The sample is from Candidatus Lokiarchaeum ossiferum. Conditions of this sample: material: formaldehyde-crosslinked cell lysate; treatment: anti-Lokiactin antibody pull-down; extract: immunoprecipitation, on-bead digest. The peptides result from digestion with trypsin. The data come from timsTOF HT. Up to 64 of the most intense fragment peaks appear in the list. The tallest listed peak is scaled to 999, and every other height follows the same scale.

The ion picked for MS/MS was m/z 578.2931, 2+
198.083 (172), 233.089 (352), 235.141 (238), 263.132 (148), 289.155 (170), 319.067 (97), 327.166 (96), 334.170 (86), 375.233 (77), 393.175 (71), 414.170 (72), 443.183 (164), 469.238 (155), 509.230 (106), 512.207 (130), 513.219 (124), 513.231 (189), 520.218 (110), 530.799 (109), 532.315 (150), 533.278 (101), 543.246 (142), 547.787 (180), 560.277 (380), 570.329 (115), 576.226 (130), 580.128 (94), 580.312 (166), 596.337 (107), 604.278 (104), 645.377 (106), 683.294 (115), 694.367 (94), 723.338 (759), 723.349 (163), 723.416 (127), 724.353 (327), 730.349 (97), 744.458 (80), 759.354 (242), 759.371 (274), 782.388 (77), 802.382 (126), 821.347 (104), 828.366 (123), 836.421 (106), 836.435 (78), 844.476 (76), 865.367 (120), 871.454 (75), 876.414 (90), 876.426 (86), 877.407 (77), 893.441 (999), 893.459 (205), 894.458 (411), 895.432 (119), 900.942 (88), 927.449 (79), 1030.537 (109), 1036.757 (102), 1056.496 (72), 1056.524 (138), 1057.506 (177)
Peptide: VYGIYNNQGK
Chance of being right: 99%
Modified residues: none; Molecular formula: C52H78N14O16; Mass error: -0.3 ppm; Share of listed intensity explained: 28%; Cleavages seen: 5 of 9; Order taken from the database: N6-K10
Annotated peaks: 893.44 -> y8, 723.34 -> y6, 560.28 -> y5, 235.14 -> a2, 543.25 -> y5-NH3, 836.42 -> y7, 876.43 -> y8-NH3, 414.17 -> int. NNQG, 1056.50 -> y9